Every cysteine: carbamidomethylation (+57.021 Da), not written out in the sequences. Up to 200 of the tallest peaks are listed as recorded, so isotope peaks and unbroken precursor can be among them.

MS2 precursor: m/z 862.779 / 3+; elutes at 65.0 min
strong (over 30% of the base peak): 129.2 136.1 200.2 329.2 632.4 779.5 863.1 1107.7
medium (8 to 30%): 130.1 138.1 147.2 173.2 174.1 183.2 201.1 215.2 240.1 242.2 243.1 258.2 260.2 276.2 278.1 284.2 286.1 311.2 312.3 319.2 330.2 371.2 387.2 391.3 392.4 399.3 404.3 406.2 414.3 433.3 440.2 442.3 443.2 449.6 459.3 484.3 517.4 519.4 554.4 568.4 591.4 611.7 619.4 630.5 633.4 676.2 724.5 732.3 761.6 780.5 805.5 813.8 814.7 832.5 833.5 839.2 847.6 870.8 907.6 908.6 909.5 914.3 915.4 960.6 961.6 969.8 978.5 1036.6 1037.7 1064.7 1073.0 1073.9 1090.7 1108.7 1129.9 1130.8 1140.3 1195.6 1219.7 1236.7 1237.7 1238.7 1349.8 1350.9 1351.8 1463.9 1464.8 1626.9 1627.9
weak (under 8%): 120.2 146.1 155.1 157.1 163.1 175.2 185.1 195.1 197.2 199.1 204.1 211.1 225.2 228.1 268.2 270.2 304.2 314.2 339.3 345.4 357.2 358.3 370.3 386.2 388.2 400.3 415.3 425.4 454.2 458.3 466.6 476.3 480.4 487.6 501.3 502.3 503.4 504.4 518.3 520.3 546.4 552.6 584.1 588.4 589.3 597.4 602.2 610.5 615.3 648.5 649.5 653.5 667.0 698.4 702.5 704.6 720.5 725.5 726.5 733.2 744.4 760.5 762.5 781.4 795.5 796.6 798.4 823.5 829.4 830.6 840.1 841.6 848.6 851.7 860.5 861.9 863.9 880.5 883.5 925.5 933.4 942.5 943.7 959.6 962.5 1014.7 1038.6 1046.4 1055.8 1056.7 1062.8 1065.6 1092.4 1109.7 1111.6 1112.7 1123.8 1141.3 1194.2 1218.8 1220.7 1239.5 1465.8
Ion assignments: y1 +K at 147.2; y2 +E at 276.2; y3 +Q at 404.3; y4 +L at 517.4; y6 +FD at 779.5; y7 +K at 907.6; y8 +E at 1036.6; y9 +A at 1107.7; y9 2+ at 554.4; y10 +E at 1236.7; y11 +L at 1349.8; y12 +N at 1463.9; y13 +Y at 1626.9; y14 2+ +I at 870.8; y15 2+ +S at 914.3; y18 2+ +LW(kyn)Q at 1129.9; y19 2+ +E at 1194.2; b2 +AK at 200.2; b3 +E at 329.2; b4 +L at 442.3; b6 +W(kyn)Q at 760.5; b7 +S at 847.6; b8 +I at 960.6; b9 +Y at 1123.8; b10 +N at 1237.7; b11 +L at 1350.9; b11 2+ at 676.2; y1-H2O at 129.2; y2-H2O at 258.2; y9-NH3 at 1090.7; b2-NH3 at 183.2; b3-H2O at 311.2; b4-NH3 at 425.4; a4 at 414.3; y5 or b5 at 632.4; b10-H2O or y10-NH3 at 1219.7; imm F at 120.2; imm Y at 136.1; y4 isotope at 518.3; y6 isotope at 780.5; b7 isotope at 848.6; y7 isotope at 908.6; y8 isotope at 1037.7; y9 isotope at 1108.7; b10 isotope at 1238.7; b11 isotope at 1351.8; y12 isotope at 1464.8; y13 isotope at 1627.9
Interpretation: AKELW(kyn)QSIYNLEAEKFDLQEK
Confidence: fairly high
Monoisotopic mass: 2585.3013 Da
Protein match: Troponin T, cardiac muscle (TNNT2, P45379)
Taxon: Homo sapiens
Observed mass: 2585.315 Da
Residues whose order the peaks leave open: A1-K2, W5-Q6, F16-D17

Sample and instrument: Organism(s): Homo sapiens. The sample: material: endomyocardial biopsy, amyloid-rich microdissected area; clinical group: cardiac amyloidosis; extract: S-Trap tryptic digest. The protease here was trypsin. The instrument was Orbitrap Fusion, and the fragmentation method was HCD. Fragment masses are of low resolution, good to about 0.5 m/z.